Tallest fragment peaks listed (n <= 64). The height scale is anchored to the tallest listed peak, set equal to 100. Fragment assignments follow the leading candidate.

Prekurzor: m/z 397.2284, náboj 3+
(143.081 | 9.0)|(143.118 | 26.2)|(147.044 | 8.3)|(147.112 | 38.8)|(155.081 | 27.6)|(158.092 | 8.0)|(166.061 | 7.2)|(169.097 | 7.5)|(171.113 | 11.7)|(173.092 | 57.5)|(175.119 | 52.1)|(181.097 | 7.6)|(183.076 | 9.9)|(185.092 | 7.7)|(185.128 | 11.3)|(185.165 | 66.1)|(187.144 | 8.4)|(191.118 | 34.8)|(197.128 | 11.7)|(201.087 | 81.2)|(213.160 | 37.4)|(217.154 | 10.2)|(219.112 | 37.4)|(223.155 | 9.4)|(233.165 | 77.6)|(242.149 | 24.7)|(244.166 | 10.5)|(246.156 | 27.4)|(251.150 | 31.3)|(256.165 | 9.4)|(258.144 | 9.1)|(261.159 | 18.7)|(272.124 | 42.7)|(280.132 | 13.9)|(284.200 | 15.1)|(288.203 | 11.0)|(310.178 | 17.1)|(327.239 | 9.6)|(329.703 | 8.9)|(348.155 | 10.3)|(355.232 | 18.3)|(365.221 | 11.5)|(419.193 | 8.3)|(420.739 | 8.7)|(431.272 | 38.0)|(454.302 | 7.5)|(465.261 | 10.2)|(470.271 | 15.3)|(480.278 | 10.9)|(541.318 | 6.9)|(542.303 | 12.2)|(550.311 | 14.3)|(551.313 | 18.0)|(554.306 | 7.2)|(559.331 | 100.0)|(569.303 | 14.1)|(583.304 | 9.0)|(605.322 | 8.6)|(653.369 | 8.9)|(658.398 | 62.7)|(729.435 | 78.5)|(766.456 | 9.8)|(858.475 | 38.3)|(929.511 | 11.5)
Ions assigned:
- y1-NH3, 158.092
- y1, 175.119
- a2, 233.165
- y2, 246.156
- b2, 261.159
- int AEA, 272.124
- y5++, 329.703
- int FAE, 348.155
- y6++, 365.221
- int FAEA, 419.193
- y7-H2O++, 420.739
- y3, 431.272
- y8++, 465.261
- y4-H2O, 541.318
- y4-NH3, 542.303
- y4, 559.331
- y5, 658.398
- y6, 729.435
- y7, 858.475
- y8, 929.511
First choice: LFAEAVQK[+57.0215]AR [probable]
Chemical formula: C53H88N16O15 | Monoisotopic mass: 1188.6615 Da | Matched intensity: 44% | Cleavages seen: 8 of 9 | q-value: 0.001

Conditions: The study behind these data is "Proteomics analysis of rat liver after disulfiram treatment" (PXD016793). The sample was obtained from Rattus norvegicus. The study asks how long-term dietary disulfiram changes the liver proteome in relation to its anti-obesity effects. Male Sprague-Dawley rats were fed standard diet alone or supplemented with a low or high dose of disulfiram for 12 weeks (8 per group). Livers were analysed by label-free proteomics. Experimental condition: strain: Sprague-Dawley; material: liver; treatment: disulfiram; dose: 100 mg/kg body weight; medium: standard diet; time: 12 weeks. Protease for the digest: trypsin. Instrument used: Q Exactive. Fragmentation used: HCD.